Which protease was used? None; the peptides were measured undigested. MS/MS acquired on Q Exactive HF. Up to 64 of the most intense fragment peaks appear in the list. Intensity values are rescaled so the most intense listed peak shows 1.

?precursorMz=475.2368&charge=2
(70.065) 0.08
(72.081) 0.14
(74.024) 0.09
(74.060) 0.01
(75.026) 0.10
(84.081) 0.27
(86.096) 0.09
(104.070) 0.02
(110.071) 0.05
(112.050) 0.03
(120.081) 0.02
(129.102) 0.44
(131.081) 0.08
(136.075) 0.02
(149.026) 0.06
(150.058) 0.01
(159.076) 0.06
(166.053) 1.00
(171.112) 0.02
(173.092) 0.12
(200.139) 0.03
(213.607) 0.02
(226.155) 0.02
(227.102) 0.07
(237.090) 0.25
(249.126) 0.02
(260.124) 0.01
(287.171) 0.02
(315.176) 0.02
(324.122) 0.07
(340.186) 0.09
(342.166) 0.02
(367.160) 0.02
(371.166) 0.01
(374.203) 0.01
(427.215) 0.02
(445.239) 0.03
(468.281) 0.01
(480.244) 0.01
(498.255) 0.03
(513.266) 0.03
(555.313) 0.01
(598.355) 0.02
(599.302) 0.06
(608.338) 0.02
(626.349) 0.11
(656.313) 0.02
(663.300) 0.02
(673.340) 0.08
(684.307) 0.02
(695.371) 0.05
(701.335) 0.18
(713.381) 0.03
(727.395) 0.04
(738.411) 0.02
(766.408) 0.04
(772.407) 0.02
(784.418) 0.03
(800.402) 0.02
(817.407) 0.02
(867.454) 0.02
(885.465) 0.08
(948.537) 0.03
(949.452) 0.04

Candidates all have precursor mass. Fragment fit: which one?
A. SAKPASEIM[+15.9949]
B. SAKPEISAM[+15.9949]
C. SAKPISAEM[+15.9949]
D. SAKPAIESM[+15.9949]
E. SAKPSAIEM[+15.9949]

B (SAKPEISAM[+15.9949]). Series b and y, matched ions: 5 for A, 10 for B, 5 for C, 5 for D and 5 for E.

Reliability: secure
Assigned peaks: 70.065: Imm-P; 84.081: Imm-K-NH3; 86.096: Imm-L/I; 131.081: a2; 159.076: b2; 166.053: y1; 173.092: y2-CH4SO; 200.139: AK internal; 226.155: KP internal; 227.102: PE internal; 237.090: y2; 260.124: y3-CH4SO; 287.171: b3; 324.122: y3; 340.186: PEI internal; 427.215: PEIS internal; 468.281: KPEI internal; 498.255: PEISA internal; 513.266: b5; 598.355: a6; 599.302: y6-CH4SO; 608.338: b6-H2O; 626.349: b6; 663.300: y6; 695.371: b7-H2O; 713.381: b7; 727.395: y7-CH4SO; 766.408: b8-H2O; 784.418: b8